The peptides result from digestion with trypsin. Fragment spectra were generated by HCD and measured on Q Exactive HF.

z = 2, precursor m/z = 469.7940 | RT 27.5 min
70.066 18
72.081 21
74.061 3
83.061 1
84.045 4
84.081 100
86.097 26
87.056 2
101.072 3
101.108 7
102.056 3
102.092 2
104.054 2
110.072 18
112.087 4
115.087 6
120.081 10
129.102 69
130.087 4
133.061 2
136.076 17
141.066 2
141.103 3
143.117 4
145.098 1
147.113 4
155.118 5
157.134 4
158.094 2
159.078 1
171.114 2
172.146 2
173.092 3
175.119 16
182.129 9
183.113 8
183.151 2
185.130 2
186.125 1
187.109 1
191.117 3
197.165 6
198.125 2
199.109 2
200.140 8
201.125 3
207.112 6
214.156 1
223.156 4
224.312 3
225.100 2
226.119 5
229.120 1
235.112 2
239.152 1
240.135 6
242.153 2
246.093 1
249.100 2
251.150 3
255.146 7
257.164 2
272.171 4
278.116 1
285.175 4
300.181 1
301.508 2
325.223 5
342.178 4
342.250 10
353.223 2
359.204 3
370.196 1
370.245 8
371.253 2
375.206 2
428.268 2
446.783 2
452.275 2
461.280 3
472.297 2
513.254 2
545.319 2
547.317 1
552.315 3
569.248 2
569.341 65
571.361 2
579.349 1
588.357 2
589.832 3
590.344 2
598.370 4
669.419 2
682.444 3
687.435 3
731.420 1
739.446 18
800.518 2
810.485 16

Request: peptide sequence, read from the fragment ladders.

The neutral mass calculated from the precursor m/z 469.7940 and charge 2+ is 937.573 Da.

y series | from C-terminus | start H2O + H+ (19.018):
y1 175.119: +156.101 = R
y2 272.171: +97.052 = P
y3 359.204: +87.033 = S
y5 569.341: +210.137 = a gap (could be L/I + P, in either order)
y7 739.446: +170.105 = a gap (could be A + V, or G + L/I, in either order)
y8 810.485: +71.039 = A
The last y ion falls 128.10 short of MH+, which corresponds to K

b-ion ladder, read starting at the N-terminus, from a single proton (1.007):
b2 200.140: +199.133 = a gap (could be A + K, in either order)
b3 257.164: +57.024 = G
b4 370.245: +113.081 = L/I

So far the sequence reads KAGL{210.137}SPR, with masses in place of the unread parts. I and L are not distinguished.

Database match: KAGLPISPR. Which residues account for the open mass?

210.137 = PI (calculated 210.137)
Total: 937.571 Da calculated, 937.573 Da from the precursor.

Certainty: very high, 99%
Fragment matches: 70.066 is immonium P, 84.081 is immonium K-NH3, 86.097 is immonium L/I, 101.108 is a1, 112.087 is immonium R-NH3, 158.094 is y1-NH3, 172.146 is a2, 175.119 is y1, 182.129 is b2-H2O, 183.113 is b2-NH3, 200.140 is b2, 239.152 is b3-H2O, 240.135 is b3-NH3, 255.146 is y2-NH3, 257.164 is b3, 272.171 is y2, 285.175 is y5^2, 342.178 is y3-NH3, 342.250 is a4, 359.204 is y3, 370.245 is b4, 461.280 is precursor-NH3^2, 552.315 is y5-NH3, 569.341 is y5, 739.446 is y7, 810.485 is y8